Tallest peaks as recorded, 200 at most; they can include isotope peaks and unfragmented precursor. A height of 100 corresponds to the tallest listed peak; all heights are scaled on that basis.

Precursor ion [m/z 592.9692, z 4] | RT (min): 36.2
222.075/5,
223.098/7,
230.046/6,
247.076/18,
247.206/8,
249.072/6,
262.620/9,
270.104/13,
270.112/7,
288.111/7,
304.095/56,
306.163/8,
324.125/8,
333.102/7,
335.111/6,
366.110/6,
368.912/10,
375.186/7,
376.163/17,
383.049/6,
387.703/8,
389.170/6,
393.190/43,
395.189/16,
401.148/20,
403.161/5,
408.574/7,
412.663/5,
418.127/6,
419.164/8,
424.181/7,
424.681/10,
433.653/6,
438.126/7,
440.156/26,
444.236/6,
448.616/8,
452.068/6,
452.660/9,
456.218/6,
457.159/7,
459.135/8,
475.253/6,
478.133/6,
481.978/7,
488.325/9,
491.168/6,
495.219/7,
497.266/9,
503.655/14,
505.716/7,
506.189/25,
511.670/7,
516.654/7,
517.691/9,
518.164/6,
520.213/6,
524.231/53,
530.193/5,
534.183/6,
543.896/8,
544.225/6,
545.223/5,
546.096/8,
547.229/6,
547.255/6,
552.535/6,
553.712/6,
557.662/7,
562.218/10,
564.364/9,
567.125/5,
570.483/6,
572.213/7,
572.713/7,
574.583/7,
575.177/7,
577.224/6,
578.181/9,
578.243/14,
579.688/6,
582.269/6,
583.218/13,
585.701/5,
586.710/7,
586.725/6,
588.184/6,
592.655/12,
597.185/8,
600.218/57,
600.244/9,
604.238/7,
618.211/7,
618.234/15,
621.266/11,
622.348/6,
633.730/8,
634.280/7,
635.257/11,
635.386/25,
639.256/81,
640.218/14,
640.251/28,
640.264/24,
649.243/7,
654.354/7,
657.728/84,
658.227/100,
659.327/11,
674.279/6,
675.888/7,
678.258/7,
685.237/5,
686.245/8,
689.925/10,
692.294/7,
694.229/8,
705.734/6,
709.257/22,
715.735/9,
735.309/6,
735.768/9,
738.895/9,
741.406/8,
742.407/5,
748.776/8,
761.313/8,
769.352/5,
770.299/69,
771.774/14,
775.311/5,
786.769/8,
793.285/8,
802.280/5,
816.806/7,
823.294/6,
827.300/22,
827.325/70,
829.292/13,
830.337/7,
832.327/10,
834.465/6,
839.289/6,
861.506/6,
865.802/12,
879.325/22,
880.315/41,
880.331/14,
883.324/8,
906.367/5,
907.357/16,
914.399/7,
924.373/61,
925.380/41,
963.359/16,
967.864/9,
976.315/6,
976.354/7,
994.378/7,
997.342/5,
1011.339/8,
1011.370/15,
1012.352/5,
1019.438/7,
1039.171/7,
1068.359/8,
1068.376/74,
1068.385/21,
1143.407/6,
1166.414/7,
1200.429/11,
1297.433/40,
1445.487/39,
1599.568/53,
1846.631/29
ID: DMGMGNMHHGMDMPGMDMSMR
Confidence: 99%
Calculated mass: 2367.8478 Da; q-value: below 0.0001; From protein: Multicopper oxidase PcoA (CCNA_01015, A0A0H3C598); Protein positions: 361-381; Taxon: Caulobacter vibrioides; Neutral mass: 2367.848 Da
Peaks accounted for: b12++ 13C at 658.227, b12++ at 657.728, y5 at 639.256, y7 at 827.325, y6 at 770.299, y8 at 924.373, b11++ at 600.218, b3 at 304.095, y4 at 524.231, b15 at 1599.568, y3 at 393.190, y8 13C at 925.380, b12-NH3 at 1297.433, b13 at 1445.487, b9++ at 506.189, y5 13C at 640.264, b10 at 1068.385, internal DMPG at 401.148, b2 at 247.076, y3-NH3 at 376.163, y8-NH3 at 907.357, b9 at 1011.370, b14++ at 771.774, b16++ at 865.802, y4++ at 262.620, y17++ at 967.864, y2 at 306.163, y3-H2O at 375.186, y14++ at 816.806, b6-H2O at 588.184, y8-H2O at 906.367

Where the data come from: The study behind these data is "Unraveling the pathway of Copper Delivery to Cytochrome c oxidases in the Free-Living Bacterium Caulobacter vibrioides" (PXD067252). The sample is from Caulobacter vibrioides NA1000. The proteins underwent trypsin digestion. Note that the instrument was timsTOF Pro.